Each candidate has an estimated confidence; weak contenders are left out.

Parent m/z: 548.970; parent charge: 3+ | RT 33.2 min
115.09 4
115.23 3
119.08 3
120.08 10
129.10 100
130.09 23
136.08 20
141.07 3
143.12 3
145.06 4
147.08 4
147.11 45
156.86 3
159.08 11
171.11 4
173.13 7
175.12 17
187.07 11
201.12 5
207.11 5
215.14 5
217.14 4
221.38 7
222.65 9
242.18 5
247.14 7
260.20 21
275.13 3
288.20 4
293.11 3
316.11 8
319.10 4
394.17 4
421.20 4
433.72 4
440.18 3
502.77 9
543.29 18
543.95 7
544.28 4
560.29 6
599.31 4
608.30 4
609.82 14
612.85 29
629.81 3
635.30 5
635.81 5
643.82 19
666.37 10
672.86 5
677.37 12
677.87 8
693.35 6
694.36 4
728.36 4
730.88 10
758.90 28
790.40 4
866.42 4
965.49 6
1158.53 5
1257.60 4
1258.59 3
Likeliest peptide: KYEPPRSEEVAVLK 99%
Backbone bonds with an ion: 7 of 13 | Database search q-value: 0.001 | Protein match: Cyclin-H (CCNH, P51946) | Location: 261-274 | Protein's organism: Homo sapiens | Precursor neutral mass: 1643.888 Da | Order taken from the database: P4-V10
Matched peaks: y1-H2O (129.10), y1-NH3 (130.09), immonium Y (136.08), y1 (147.11), y2-H2O (242.18), y2 (260.20), precursor-NH3+++ (543.29), b10++ (608.30), y11++ (612.85), b11-NH3++ (635.30), b11-NH3++ 13C (635.81), b11++ (643.82), y12++ (677.37), b12++ (693.35), y13++ (758.90)

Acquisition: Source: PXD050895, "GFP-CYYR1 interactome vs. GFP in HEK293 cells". Material from Homo sapiens was analysed. Experimental condition: strain: HEK293; material: cell lysate; extract: GFP-Trap affinity pull-down. Protease used: trypsin. How were the spectra acquired? On Q Exactive HF-X, using HCD.